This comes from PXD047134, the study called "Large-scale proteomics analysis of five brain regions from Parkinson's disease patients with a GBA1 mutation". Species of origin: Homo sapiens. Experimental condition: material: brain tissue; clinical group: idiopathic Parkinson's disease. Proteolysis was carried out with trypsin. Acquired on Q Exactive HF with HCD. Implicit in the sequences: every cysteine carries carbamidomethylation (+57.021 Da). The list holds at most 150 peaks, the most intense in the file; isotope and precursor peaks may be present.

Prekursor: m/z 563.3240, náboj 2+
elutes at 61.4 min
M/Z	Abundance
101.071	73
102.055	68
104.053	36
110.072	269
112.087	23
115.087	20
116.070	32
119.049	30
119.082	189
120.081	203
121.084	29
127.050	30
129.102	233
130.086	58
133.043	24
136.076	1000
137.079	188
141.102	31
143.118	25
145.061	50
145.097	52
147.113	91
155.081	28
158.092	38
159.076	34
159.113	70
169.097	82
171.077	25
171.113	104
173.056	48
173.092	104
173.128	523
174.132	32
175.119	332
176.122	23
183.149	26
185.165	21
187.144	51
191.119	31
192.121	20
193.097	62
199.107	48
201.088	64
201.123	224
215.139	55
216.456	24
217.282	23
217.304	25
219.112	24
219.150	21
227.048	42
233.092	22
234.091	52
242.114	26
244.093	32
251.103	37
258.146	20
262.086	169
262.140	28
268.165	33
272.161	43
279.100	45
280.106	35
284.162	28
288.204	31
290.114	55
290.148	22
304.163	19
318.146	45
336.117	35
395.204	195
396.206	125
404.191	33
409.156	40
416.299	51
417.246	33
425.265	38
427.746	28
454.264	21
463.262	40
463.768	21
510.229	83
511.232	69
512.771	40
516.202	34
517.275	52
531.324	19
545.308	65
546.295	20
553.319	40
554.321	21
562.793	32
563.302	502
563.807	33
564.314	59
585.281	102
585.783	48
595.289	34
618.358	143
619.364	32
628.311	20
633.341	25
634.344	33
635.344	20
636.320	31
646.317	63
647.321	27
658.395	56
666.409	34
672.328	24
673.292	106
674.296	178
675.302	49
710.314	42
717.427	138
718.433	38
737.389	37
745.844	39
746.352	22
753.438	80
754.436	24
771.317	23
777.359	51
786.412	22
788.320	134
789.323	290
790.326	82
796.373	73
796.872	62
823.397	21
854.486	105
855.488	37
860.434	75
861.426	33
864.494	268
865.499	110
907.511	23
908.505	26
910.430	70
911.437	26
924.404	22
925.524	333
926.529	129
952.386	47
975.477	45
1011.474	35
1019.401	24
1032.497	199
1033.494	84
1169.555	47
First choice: TVATSLQHLR [very strong]
PTMs: none
Formula: C48H84N16O15
Monoisotopic mass: 1124.6302 Da
Bonds covered: 8 of 9
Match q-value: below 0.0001
Residues whose order the peaks leave open: T1-V2
Marked peaks:
m/z 101.071: imm. Q
m/z 110.072: imm. H
m/z 112.087: imm. R-NH3
m/z 158.092: y1-NH3
m/z 173.128: a2
m/z 174.132: a2 isotope
m/z 175.119: y1
m/z 176.122: y1 isotope
m/z 201.123: b2
m/z 272.161: b3
m/z 288.204: y2
m/z 425.265: y3
m/z 427.746: y7++
m/z 454.264: y8-H2O++
m/z 463.262: y8++
m/z 463.768: y8++ isotope
m/z 553.319: y4
m/z 554.321: y4 isotope
m/z 666.409: y5
m/z 753.438: y6
m/z 754.436: y6 isotope
m/z 854.486: y7
m/z 855.488: y7 isotope
m/z 907.511: y8-H2O
m/z 908.505: y8-NH3
m/z 925.524: y8
m/z 926.529: y8 isotope
Another precursor seems to contribute: TCFVSDLKR (2+), giving b2 262.086, b3 409.156, y3 416.299, y4 531.324, y5 618.358, y6 717.427, y7 864.494